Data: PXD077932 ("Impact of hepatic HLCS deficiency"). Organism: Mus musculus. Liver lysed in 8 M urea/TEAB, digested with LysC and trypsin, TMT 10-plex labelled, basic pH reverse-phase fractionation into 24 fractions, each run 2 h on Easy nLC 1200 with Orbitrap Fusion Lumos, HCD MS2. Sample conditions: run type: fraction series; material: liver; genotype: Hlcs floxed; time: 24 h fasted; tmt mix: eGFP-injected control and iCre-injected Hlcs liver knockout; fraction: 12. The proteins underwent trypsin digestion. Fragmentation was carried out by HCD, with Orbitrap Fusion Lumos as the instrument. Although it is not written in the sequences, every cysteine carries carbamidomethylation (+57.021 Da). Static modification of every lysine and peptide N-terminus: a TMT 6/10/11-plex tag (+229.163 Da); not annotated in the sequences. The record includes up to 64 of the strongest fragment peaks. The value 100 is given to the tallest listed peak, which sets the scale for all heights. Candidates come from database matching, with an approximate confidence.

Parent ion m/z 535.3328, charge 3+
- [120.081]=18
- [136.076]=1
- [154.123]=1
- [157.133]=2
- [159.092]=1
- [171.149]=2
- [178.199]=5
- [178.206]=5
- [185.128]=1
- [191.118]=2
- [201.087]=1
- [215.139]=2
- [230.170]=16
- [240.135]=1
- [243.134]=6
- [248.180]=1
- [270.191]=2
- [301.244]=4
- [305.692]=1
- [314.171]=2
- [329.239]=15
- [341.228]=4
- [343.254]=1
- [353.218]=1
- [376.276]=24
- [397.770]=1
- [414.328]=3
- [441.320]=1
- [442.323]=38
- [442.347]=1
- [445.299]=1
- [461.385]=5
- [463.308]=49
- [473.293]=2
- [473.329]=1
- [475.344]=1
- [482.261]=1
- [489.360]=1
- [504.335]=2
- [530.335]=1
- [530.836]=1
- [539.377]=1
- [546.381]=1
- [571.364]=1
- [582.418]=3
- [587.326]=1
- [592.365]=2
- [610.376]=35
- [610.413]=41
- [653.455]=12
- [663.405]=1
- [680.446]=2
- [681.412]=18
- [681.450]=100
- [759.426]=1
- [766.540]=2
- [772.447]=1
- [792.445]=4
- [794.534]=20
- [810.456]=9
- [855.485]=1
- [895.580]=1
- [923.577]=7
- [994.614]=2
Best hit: VIPAALEAFSK (0.99)
Molecular formula: C70[13C]8H128N14[15N]2O19 | Calculated mass: 1602.9751 Da | Share of listed intensity explained: 89% | Bonds covered: 10 of 10 | From protein: Haloacid dehalogenase-like hydrolase domain-containing 5 (Hdhd5, Q91WM2) | Protein positions: 63-73 | Protein's organism: Mus musculus | Precursor neutral mass: 1602.977 Da | Residues the ladder does not order: none
Matched peaks:
- [120.081]=18 imm. F
- [136.076]=1 ?
- [154.123]=1 ?
- [157.133]=2 AL-CO internal
- [159.092]=1 ?
- [171.149]=2 ?
- [178.199]=5 ?
- [178.206]=5 ?
- [185.128]=1 AL internal
- [191.118]=2 ?
- [201.087]=1 EA internal
- [215.139]=2 LE-CO internal
- [230.170]=16 cleaved tag
- [240.135]=1 PAA internal
- [243.134]=6 LE internal
- [248.180]=1 ?
- [270.191]=2 ?
- [301.244]=4 a1
- [305.692]=1 y3++
- [314.171]=2 ALE internal
- [329.239]=15 b1
- [341.228]=4 ?
- [343.254]=1 ?
- [353.218]=1 IPAA internal
- [376.276]=24 y1
- [397.770]=1 ?
- [414.328]=3 a2
- [441.320]=1 ?
- [442.323]=38 b2
- [442.347]=1 ?
- [445.299]=1 y2-H2O
- [461.385]=5 ?
- [463.308]=49 y2
- [473.293]=2 ?
- [473.329]=1 ?
- [475.344]=1 ?
- [482.261]=1 PAALE internal
- [489.360]=1 ?
- [504.335]=2 ?
- [530.335]=1 ?
- [530.836]=1 ?
- [539.377]=1 b3
- [546.381]=1 ?
- [571.364]=1 ?
- [582.418]=3 a4
- [587.326]=1 ?
- [592.365]=2 y3-H2O
- [610.376]=35 y3
- [610.413]=41 b4
- [653.455]=12 a5
- [663.405]=1 y4-H2O
- [680.446]=2 ?
- [681.412]=18 y4
- [681.450]=100 b5
- [759.426]=1 ?
- [766.540]=2 a6
- [772.447]=1 ?
- [792.445]=4 y5-H2O
- [794.534]=20 b6
- [810.456]=9 y5
- [855.485]=1 ?
- [895.580]=1 a7
- [923.577]=7 b7
- [994.614]=2 b8